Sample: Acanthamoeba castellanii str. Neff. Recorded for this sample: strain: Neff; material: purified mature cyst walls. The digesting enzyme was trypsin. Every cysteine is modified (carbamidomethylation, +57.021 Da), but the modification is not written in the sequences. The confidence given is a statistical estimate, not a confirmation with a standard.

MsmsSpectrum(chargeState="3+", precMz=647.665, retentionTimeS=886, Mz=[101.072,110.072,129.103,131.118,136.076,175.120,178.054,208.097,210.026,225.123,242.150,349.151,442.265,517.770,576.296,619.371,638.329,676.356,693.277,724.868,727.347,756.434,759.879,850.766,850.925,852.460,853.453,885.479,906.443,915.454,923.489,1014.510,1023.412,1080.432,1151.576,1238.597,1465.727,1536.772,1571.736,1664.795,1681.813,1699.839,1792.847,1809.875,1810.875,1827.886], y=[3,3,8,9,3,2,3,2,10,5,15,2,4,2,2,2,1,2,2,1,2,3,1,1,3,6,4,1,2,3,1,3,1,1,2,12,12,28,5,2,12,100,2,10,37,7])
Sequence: IQYANLSHEEHTK(+14.02)QTK (strong)
Molecular formula: C84H133N25O28; Calculated mass: 1939.9752 Da; Share of listed intensity explained: 80%; Source protein: COP9, putative (ACA1_119410, L8HLX4); Species: Acanthamoeba castellanii; Observed mass: 1939.973 Da; Residues the ladder does not order: T12-K16
Peak labels:
ion	m/z
imm(Q)	101.072
imm(H)	110.072
y1-H2O	129.103
imm(Y)	136.076
b2-NH3	225.123
b2	242.150
internal YAN	349.151
y9(2+)	576.296
y5	619.371
y11(2+)	676.356
y12-NH3(2+)	724.868
y6	756.434
y13-H2O(2+)	759.879
y7	885.479
y8	1014.510
y9	1151.576
y10	1238.597
y12	1465.727
y13	1536.772
y14-H2O	1681.813
y14	1699.839
y15-H2O	1809.875
y15-NH3	1810.875
y15	1827.886